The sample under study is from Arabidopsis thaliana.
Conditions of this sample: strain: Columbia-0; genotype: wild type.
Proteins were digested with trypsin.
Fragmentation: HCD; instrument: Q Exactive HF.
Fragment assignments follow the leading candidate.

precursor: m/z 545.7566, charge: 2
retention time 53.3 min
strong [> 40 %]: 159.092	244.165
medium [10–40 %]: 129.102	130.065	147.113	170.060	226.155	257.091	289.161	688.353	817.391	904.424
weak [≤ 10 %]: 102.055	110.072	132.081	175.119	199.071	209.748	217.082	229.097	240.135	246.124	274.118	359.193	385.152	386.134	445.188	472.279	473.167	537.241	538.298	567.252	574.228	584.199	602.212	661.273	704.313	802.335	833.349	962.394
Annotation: 147.113 y1 +K | 244.165 y2 +P | 359.193 y3 +D | 472.279 y4 +I | 688.353 y6 +SE | 817.391 y7 +E | 904.424 y8 +S | 274.118 b2 +WS | 129.102 y1-H2O | 226.155 y2-H2O | 385.152 b3-H2O | 246.124 a2 | 537.241 parent-NH3++ | 199.071 int. SE-H2O | 217.082 int. SE | 102.055 immonium E | 159.092 immonium W
First choice: WSESEIDPK
Est. probability: 0.99
Other candidates: -
Precursor error: +0.7 ppm
Observed mass: 1089.499 Da
Residues the ladder does not order: S4-E5